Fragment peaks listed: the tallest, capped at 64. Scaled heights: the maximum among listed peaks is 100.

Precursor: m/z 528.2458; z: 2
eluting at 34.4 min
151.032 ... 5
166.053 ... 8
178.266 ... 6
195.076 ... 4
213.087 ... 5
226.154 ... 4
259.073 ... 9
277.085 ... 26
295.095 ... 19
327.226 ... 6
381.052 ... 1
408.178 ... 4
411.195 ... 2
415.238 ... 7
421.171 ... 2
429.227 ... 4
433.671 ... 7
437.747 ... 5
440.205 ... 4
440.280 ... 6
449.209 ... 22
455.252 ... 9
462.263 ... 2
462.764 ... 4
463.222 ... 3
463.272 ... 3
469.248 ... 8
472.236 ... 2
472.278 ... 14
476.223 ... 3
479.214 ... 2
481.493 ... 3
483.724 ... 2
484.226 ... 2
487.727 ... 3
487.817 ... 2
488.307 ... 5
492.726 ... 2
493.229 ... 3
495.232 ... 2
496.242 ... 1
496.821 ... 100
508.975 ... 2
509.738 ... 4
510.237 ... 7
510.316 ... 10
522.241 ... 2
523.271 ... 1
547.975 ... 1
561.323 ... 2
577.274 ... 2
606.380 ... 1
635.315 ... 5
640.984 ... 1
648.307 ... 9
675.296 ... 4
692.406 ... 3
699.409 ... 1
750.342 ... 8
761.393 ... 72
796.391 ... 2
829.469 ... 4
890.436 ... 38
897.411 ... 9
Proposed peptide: ASFDRAIEM(+15.99) (confidence 99%)
Chemical formula: C44H70N12O16S
Explained intensity: 45%
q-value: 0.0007
Source protein: Heterogeneous nuclear ribonucleoprotein M (HNRNPM, P52272)
Protein positions: 617-625
Species: Homo sapiens
Precursor neutral mass: 1054.477 Da
Fragment annotation:
| m/z | ion |
|---|---|
| 166.053 | y1 |
| 295.095 | y2 |
| 408.178 | y3 |
| 479.214 | y4 |
| 635.315 | y5 |
| 750.342 | y6 |
| 897.411 | y7 |
| 449.209 | y7++ |
| 492.726 | y8++ |
| 421.171 | b4 |
| 577.274 | b5 |
| 648.307 | b6 |
| 761.393 | b7 |
| 890.436 | b8 |
| 277.085 | y2-H2O |
| 440.205 | y7-H2O++ |
| 483.724 | y8-H2O++ |
| 496.242 | precursor-CH4SO++ |
| 484.226 | y8-H2O++ isotope |

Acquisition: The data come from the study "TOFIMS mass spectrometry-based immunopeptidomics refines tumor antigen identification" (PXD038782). The specimen is from Homo sapiens. Sample conditions: extract: HLA ligand immunoaffinity purification; method: Orbitrap Fusion Lumos DDA. Measurement was carried out with no protease digestion. Fragmentation: CID.